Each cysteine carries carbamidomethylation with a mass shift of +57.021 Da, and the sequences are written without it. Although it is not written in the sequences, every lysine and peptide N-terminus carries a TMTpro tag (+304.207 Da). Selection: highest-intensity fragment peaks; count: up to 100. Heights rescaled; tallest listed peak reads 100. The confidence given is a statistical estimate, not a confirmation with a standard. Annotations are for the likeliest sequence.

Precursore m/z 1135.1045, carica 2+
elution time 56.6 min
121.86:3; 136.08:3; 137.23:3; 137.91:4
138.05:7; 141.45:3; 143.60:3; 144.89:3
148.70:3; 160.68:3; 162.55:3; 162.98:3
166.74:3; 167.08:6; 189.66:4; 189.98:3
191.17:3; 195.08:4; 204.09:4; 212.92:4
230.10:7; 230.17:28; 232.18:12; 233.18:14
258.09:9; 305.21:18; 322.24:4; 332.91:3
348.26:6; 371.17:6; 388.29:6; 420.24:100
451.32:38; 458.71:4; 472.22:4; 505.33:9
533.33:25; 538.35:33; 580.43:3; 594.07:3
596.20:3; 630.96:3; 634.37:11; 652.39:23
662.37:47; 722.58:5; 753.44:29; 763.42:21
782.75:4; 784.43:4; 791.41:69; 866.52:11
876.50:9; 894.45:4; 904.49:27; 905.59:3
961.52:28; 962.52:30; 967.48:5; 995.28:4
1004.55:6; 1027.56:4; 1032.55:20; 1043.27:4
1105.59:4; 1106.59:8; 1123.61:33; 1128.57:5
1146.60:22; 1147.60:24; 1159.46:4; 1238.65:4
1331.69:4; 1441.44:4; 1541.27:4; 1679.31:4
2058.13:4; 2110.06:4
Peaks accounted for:
230.10: int(PC-28)
258.09: int(PC)
305.21: cleaved tag
371.17: int(PCL)
420.24: b1
451.32: y1
472.22: int(PCLT)
505.33: a2
533.33: b2
538.35: y2
634.37: a3
652.39: y3
662.37: b3
753.44: y4
763.42: a4
791.41: b4
866.52: y5
876.50: a5
904.49: b5
961.52: b6
962.52: b6 M+1
1004.55: a7
1032.55: b7
1105.59: y7-18
1106.59: y7-17
1123.61: y7
1128.57: b8-18
1146.60: b8
1147.60: b8 M+1
Best match: DLEELGANPCLTNSK
Estimated confidence: 99%
Chemical formula: C84[13C]14H163N21[15N]4O33S
Calculated monoisotopic mass: 2268.1917 Da
Mass error: +1.2 ppm
Share of listed intensity explained: 75%
Bonds covered: 13 of 14
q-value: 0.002
Protein: Dual E2 ubiquitin-conjugating enzyme/E3 ubiquitin-protein ligase BIRC6 (Birc6, A0A0G2JZ53)
Location: 594-608
Order not fixed by the main ion series: P9-C10

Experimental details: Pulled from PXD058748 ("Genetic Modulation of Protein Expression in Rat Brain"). The sample analysed here came from Rattus norvegicus. Recorded for this sample: material: whole brain. Proteins were subjected to digestion with trypsin. The instrument in this experiment was Orbitrap Fusion; ions were fragmented by HCD.